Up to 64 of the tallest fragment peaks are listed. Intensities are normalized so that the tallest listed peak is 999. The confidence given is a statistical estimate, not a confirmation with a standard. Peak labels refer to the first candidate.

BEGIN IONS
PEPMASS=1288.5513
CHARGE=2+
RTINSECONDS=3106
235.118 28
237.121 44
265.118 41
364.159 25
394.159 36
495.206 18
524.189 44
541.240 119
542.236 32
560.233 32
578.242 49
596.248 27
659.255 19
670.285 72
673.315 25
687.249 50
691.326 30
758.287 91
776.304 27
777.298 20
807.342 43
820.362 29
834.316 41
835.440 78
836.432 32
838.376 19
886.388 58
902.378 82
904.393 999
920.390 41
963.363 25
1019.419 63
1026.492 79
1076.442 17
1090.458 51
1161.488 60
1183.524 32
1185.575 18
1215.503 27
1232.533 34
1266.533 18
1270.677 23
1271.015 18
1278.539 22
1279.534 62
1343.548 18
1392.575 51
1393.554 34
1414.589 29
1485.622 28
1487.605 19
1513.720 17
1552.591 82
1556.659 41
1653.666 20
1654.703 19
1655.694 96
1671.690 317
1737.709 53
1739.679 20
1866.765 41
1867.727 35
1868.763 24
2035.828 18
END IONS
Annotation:
y4: 541.240
y5: 670.285
y6: 807.342
y7: 904.393
y8: 1019.419
y9: 1090.458
y10: 1161.488
y11: 1232.533
y12: 1392.575
y13: 1552.591
y15: 1867.727
b2: 265.118
b3: 394.159
b4: 495.206
b5: 596.248
b7: 838.376
b17: 2035.828
y7-H2O: 886.388
b5-H2O: 578.242
b6-H2O: 691.326
b7-H2O: 820.362
a2: 237.121
precursor-H2O(2+): 1279.534
int(PH): 235.118
int(PHE): 364.159
int(PHEC[Carbamidomethyl]): 524.189
int(PHEC[Carbamidomethyl]Y): 687.249
int(PHEC[Carbamidomethyl]YA): 758.287
First choice: TYETTLEK[Carboxymethyl]C[Carbamidomethyl]C[Carbamidomethyl]AAADPHEC[Carbamidomethyl]YAK [moderate]
Precursor neutral mass: 2575.088 Da

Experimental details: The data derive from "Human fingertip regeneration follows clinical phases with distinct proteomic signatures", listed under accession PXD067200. The sample was prepared from Homo sapiens. Digestion was done with trypsin. Data were collected on Q Exactive HF.